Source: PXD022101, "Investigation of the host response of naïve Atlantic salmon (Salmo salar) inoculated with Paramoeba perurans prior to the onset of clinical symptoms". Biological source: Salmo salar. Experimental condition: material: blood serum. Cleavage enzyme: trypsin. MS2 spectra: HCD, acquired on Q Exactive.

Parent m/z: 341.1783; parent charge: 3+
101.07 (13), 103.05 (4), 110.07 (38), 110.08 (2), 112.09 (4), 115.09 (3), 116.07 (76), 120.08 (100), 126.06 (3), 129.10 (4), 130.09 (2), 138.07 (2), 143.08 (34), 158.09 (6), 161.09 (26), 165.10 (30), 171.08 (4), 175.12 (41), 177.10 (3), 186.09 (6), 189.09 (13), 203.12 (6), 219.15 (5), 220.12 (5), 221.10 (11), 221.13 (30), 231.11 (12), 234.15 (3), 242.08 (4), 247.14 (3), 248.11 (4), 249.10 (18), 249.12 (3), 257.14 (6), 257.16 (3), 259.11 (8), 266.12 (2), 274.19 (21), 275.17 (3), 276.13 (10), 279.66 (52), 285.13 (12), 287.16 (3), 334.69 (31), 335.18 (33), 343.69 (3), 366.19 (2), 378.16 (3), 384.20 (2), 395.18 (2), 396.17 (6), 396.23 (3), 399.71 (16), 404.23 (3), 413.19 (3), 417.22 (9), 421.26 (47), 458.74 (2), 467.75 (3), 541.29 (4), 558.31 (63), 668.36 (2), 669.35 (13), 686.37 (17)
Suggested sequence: STFQHFVR (high)
PTMs: none; Elemental formula: C47H68N14O12; Calculated mass: 1020.5141 Da; Cleavages seen: 7 of 7; Protein match: Albumin 2-like (LOC106570911, A0A1S3M7K5); Location: 201-208; Organism: Salmo salar; Order not fixed by the main ion series: none
Assigned peaks: 101.07 (imm(Q)), 110.07 (imm(H)), 112.09 (imm(R-NH3)), 120.08 (imm(F)), 158.09 (y_1-NH3), 161.09 (a_2), 171.08 (b_2-H2O), 175.12 (y_1), 189.09 (b_2), 219.15 (int FV-CO), 221.13 (int TF-CO), 231.11 (int TF-H2O), 247.14 (int FV), 249.12 (int TF), 257.14 (int HF-CO), 257.16 (y_2-NH3), 266.12 (int QH), 274.19 (y_2), 276.13 (int FQ), 279.66 (y_4^2+), 285.13 (int HF), 335.18 (precursor-H2O^3+), 343.69 (y_5^2+), 384.20 (int HFV), 404.23 (y_3-NH3), 413.19 (int FQH), 417.22 (y_6^2+), 421.26 (y_3), 458.74 (y_7-H2O^2+), 467.75 (y_7^2+), 541.29 (y_4-NH3), 558.31 (y_4), 669.35 (y_5-NH3), 686.37 (y_5)